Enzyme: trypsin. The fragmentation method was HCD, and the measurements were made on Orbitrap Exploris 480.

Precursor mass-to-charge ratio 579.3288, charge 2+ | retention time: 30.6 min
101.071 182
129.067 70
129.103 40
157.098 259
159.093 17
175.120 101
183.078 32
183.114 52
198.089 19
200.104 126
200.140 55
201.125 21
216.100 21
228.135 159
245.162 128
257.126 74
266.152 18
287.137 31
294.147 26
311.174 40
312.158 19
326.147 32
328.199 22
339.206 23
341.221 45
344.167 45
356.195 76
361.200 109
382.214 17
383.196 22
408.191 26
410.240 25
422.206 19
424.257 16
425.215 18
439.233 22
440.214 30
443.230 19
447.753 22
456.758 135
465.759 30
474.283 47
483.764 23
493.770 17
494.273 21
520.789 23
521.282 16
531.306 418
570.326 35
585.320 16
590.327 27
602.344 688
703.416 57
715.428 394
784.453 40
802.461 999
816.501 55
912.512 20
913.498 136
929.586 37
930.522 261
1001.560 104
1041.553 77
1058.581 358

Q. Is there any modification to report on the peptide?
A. No reportable modification.

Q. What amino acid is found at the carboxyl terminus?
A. Arginine, R.

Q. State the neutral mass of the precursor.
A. Mass (neutral) 1156.643 Da, computed as (m/z − 1.00728) × 2.

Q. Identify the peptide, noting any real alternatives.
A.
- VGAQSLAGLWR [0.99]

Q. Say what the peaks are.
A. 802.461 = y7+; 602.344 = y5+; 531.306 = y4+; 715.428 = y6+; 1058.581 = y10+; 930.522 = y8+; 157.098 = b2+; 101.071 = imm. Q; 228.135 = b3+; 913.498 = y8-NH3+; 456.758 = y8-H2O++; 200.104 = int(AQ); 361.200 = y2+; 1001.560 = y9+; 175.120 = y1+; 1041.553 = y10-NH3+; 356.195 = b4+; 257.126 = int(GAQ); 129.067 = int(GA); 200.140 = a3+; 183.114 = int(SL-H2O); 474.283 = y3+; 129.103 = a2+; 784.453 = y7-H2O+; 570.326 = parent-H2O++; 287.137 = int(AQS); 465.759 = y8++; 520.789 = y10-H2O++; 328.199 = a4+; 201.125 = int(SL); 216.100 = int(QS); 912.512 = y8-H2O+; 198.089 = int(QS-H2O); 443.230 = b5+; 425.215 = b5-H2O+; 159.093 = imm. W; 585.320 = y5-NH3+; 521.282 = y10-NH3++

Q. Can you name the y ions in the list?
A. y1, y2, y3, y4, y5, y6, y7, y8, y9 and y10.

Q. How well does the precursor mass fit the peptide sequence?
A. Referenced to the computed m/z of 579.3249, the error is +6.7 ppm.

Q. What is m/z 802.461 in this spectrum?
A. At m/z 802.461: y7+, corresponding to the last 7 residues (SLAGLWR), charge 1+.